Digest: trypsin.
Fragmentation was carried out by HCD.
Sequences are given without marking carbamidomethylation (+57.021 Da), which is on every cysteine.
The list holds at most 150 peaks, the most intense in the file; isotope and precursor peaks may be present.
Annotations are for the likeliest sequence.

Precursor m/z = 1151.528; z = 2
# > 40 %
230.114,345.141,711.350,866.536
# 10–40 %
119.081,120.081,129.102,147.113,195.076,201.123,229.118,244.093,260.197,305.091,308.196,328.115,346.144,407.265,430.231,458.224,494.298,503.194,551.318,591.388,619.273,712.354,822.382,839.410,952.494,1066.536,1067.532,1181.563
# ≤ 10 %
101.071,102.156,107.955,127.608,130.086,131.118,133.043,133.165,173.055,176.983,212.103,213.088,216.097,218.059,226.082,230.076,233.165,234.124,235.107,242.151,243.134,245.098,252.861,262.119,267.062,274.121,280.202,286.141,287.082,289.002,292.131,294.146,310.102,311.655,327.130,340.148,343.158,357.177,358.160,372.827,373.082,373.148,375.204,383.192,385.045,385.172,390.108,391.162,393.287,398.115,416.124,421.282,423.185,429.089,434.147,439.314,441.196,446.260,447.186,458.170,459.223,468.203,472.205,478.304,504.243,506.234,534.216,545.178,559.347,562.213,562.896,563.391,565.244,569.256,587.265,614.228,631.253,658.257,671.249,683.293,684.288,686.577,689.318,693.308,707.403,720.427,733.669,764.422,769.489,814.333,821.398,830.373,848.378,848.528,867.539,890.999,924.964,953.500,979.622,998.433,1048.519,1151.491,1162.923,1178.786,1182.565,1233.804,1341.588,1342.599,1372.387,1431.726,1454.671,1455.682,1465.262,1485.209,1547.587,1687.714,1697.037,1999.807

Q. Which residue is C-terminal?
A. Lysine (K)

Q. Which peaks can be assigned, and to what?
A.
147.113: y1
260.197: y2
407.265: y3
494.298: y4
551.318: y5
711.350: y6
839.410: y7
952.494: y8
1066.536: y9
1181.563: y10
1341.588: y11
1454.671: y12
230.114: b2
345.141: b3
458.224: b4
587.265: b5
848.378: b7
129.102: y1-H2O
130.086: y1-NH3
821.398: y7-H2O
822.382: y7-NH3
1048.519: y9-H2O
212.103: b2-H2O
213.088: b2-NH3
327.130: b3-H2O
328.115: b3-NH3
441.196: b4-NH3
569.256: b5-H2O
683.293: b6-H2O
684.288: b6-NH3
830.373: b7-H2O
430.231: a4
201.123: internal-DL-CO
216.097: internal-QD-CO
218.059: internal-CG
229.118: internal-DL
230.076: internal-N[Deamidated]N
234.124: internal-NF-CO
235.107: internal-SF
242.151: internal-LQ
243.134: internal-LE
244.093: internal-QD
262.119: internal-NF
274.121: internal-LC
287.082: internal-CGS-H2O
292.131: internal-GSF
305.091: internal-CGS
340.148: internal-DLE-H2O
357.177: internal-QDL
358.160: internal-DLE
373.148: internal-ENF-H2O
375.204: internal-NFL
390.108: internal-CN[Deamidated]N
391.162: internal-ENF
472.205: internal-DLEN
503.194: internal-LCN[Deamidated]N
504.243: internal-LENF
101.071: imm Q
120.081: imm F
133.043: imm C(cam)
245.098: internal-QD+i
346.144: b3+i
459.223: b4+i
712.354: y6+i
953.500: y8+i
1067.532: y9+i
1182.565: y10+i
1342.599: y11+i
1455.682: y12+i

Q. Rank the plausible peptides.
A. {"TQDLENFLCN[Deamidated]NLQCGSFLK": "confident"}

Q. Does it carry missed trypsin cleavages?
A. Missed sites: 0.

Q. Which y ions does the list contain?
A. y1, y2, y3, y4, y5, y6, y7, y8, y9, y10, y11 and y12.

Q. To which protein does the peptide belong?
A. T-cell surface glycoprotein CD5 (CD5, P06127), residues 193 to 211.

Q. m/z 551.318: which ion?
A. The ion y5 gives the peak at m/z 551.318; it corresponds to the last 5 residues (GSFLK), charge 1+.